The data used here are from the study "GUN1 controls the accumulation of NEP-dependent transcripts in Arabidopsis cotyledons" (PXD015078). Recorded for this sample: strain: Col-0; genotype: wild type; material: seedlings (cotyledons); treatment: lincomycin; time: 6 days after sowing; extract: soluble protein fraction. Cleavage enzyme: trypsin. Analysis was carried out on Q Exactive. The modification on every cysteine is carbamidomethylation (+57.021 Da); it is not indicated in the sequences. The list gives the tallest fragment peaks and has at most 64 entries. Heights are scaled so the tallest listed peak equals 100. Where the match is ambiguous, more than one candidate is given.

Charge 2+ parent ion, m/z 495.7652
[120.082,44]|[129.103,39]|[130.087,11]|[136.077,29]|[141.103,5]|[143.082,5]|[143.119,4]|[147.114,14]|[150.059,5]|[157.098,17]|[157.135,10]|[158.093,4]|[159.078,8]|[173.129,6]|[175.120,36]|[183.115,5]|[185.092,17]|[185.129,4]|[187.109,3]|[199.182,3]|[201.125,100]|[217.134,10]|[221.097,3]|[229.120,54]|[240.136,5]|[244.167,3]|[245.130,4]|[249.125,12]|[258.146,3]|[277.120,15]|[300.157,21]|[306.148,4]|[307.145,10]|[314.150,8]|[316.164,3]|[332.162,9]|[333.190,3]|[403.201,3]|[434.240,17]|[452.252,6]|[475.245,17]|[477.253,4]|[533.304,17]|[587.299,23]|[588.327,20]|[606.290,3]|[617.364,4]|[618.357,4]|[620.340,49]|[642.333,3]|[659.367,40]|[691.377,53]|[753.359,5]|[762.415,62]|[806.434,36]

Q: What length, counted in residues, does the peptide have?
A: The peptide is 10 residues long.

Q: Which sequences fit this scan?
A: DLAASVTSAR
Probability correct: 99%

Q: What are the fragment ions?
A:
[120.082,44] ?|[129.103,39] ?|[130.087,11] ?|[136.077,29] ?|[141.103,5] ?|[143.082,5] AA internal|[143.119,4] ?|[147.114,14] ?|[150.059,5] ?|[157.098,17] ?|[157.135,10] LA-CO internal|[158.093,4] y1-NH3|[159.078,8] AS internal|[173.129,6] ?|[175.120,36] y1|[183.115,5] ?|[185.092,17] ?|[185.129,4] LA internal|[187.109,3] SV internal|[199.182,3] ?|[201.125,100] a2|[217.134,10] ?|[221.097,3] ?|[229.120,54] b2|[240.136,5] ASV-H2O internal|[244.167,3] ?|[245.130,4] ?|[249.125,12] ?|[258.146,3] ASV internal|[277.120,15] ?|[300.157,21] b3|[306.148,4] ?|[307.145,10] ?|[314.150,8] ?|[316.164,3] y3-NH3|[332.162,9] ?|[333.190,3] y3|[403.201,3] ?|[434.240,17] y4|[452.252,6] ?|[475.245,17] ?|[477.253,4] ?|[533.304,17] y5|[587.299,23] ?|[588.327,20] ?|[606.290,3] ?|[617.364,4] ?|[618.357,4] ?|[620.340,49] y6|[642.333,3] ?|[659.367,40] ?|[691.377,53] y7|[753.359,5] ?|[762.415,62] y8|[806.434,36] ?

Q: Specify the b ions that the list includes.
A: b2 and b3.

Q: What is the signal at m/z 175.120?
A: m/z 175.120 corresponds to y1, i.e. the last residue (R), charge 1+.

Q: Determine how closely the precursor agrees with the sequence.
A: theoretical_mz=495.7644; error=+1.7 ppm.